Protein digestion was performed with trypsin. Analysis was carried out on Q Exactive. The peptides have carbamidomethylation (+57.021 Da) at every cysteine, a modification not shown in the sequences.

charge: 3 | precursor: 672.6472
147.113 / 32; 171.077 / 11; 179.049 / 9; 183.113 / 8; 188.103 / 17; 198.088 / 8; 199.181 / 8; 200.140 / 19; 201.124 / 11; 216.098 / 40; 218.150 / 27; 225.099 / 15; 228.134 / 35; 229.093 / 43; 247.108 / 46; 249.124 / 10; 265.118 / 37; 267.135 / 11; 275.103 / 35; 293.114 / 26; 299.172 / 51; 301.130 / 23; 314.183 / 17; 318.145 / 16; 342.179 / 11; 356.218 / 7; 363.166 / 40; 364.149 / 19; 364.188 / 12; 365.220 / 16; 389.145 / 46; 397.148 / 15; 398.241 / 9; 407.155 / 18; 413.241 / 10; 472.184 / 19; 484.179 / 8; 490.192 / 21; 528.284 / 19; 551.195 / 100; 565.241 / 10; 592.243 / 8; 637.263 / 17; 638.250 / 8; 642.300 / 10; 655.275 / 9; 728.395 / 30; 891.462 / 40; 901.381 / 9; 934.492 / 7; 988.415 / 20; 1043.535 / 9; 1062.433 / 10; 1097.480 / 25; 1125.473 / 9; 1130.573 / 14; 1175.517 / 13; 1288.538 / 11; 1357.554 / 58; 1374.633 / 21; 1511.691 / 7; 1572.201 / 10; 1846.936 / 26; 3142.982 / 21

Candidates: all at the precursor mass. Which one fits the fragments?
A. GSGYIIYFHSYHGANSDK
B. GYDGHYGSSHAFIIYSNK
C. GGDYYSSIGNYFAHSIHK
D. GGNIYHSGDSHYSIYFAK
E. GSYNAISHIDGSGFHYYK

(D)
The counts of b and y ions that match are 1 for A, 1 for B, 1 for C, 16 for D and 1 for E.

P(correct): 0.99
Annotation:
y1 +K: 147.11
y2 +A: 218.15
y3 +F: 365.22
y3++: 183.11
y4 +Y: 528.28
y6 +SI: 728.40
y7 +Y: 891.46
y12: 1374.63
y13 +H: 1511.69
b3 +GGN: 229.09
b4 +I: 342.18
b6 +YH: 642.30
b9 +SGD: 901.38
b10 +S: 988.42
b11 +H: 1125.47
b12 +Y: 1288.54
y2-H2O: 200.14
y2-NH3: 201.12
b13-H2O: 1357.55
a4: 314.18
a11: 1097.48
int YSI: 364.19
int HSGD: 397.15